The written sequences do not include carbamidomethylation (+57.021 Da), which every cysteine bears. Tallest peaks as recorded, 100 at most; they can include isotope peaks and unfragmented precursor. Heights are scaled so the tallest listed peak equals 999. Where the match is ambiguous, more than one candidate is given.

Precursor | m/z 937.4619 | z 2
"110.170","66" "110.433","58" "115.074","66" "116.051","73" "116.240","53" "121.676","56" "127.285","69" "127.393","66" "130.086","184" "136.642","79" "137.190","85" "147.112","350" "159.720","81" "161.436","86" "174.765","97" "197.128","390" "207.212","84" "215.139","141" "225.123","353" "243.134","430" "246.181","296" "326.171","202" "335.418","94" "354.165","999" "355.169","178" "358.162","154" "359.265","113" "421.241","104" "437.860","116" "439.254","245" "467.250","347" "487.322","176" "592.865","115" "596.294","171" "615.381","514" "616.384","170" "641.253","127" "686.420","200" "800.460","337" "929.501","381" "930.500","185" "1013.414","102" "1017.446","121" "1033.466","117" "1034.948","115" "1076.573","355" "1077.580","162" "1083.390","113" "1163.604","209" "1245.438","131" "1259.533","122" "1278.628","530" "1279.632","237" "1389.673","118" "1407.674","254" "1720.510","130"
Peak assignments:
- 130.086: y1-NH3
- 147.112: y1
- 197.128: a2
- 215.139: int(IE-CO)
- 225.123: b2
- 243.134: int(IE)
- 246.181: y2
- 326.171: a3
- 354.165: b3
- 355.169: b3 13C
- 358.162: int(LED)
- 359.265: y3
- 439.254: a4
- 467.250: b4
- 487.322: y4
- 596.294: b5
- 615.381: y6
- 616.384: y6 13C
- 686.420: y7
- 800.460: y8
- 929.501: y9
- 930.500: y9 13C
- 1076.573: y10
- 1077.580: y10 13C
- 1163.604: y11
- 1259.533: b11
- 1278.628: y12
- 1279.632: y12 13C
- 1389.673: y13-H2O
- 1407.674: y13
Assignment: [Glu->pyro-Glu]-EIELEDSFENAGAQLVK (prob. 0.70)
Neutral mass: 1872.909 Da

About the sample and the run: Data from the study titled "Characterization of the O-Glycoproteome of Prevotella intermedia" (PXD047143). In terms of species, the sample is from Prevotella intermedia ATCC 25611 = DSM 20706. The sample: strain: ATCC 25611. The peptides result from digestion with trypsin. Data were collected on Orbitrap Fusion Lumos.